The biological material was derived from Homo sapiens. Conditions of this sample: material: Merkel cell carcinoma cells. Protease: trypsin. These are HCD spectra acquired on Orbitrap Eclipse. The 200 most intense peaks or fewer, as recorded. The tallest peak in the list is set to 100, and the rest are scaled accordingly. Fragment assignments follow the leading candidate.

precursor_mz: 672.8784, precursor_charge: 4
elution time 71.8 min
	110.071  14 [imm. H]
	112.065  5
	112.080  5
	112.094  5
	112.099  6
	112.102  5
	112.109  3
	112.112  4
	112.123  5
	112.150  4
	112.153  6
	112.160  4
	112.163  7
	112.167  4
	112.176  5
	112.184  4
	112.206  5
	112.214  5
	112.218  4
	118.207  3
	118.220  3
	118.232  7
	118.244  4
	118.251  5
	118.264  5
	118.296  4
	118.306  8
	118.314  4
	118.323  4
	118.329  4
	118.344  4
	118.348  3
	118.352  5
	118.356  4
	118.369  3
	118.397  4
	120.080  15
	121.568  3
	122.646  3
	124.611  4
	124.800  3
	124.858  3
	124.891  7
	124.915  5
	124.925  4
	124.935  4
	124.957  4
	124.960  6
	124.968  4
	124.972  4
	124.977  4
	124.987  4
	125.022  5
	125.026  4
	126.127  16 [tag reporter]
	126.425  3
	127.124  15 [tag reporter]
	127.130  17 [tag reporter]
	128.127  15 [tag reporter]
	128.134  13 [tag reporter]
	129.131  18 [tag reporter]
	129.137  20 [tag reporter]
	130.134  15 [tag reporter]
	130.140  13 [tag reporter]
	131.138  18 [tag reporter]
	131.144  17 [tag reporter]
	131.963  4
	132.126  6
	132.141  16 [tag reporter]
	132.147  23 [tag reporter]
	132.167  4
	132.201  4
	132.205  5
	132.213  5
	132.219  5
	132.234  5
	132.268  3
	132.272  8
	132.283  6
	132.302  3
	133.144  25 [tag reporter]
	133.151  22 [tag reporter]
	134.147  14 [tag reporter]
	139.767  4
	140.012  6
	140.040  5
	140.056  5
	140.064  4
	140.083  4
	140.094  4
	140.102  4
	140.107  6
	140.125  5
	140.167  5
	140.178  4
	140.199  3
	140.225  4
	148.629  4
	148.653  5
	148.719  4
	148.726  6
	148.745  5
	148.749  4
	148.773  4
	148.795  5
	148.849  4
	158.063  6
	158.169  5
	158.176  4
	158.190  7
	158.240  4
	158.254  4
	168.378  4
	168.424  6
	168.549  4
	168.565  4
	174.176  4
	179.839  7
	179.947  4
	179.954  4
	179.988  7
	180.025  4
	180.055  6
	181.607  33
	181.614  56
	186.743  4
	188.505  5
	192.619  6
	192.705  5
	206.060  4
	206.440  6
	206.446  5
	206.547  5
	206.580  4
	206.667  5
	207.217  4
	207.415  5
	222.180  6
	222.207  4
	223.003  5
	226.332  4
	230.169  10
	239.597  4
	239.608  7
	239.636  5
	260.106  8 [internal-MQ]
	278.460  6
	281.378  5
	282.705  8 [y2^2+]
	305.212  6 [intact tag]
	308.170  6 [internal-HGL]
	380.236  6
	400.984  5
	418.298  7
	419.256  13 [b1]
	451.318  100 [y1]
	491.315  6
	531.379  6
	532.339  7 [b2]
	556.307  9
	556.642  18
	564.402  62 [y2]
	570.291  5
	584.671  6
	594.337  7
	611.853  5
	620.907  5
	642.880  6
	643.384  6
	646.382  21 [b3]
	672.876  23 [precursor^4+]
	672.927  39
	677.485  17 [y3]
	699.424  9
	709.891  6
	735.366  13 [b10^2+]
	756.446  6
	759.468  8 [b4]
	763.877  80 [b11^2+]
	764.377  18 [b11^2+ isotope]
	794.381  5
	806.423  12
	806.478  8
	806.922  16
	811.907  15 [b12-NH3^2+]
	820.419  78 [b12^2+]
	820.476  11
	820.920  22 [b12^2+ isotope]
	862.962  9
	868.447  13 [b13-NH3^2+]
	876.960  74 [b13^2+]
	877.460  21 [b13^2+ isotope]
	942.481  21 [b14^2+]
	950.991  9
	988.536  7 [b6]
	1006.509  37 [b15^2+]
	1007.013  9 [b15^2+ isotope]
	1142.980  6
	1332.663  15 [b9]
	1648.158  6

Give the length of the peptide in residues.
18 residues in total.

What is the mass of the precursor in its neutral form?
Taking the proton mass 1.00728 off the m/z and then multiplying by 4 gives 2687.484 Da.

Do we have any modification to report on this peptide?
Yes. On the peptide: a TMTpro tag on the N-terminus and a TMTpro tag on K18.

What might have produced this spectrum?
[TMTpro]-NLNLNDESQHGLLMQLLK[TMTpro]
Confidence in the match: 0.99

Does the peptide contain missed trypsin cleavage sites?
There are none.

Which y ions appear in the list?
y1, y2 and y3.

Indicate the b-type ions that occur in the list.
b1, b2, b3, b4, b6, b9, b10, b11, b12, b13, b14 and b15.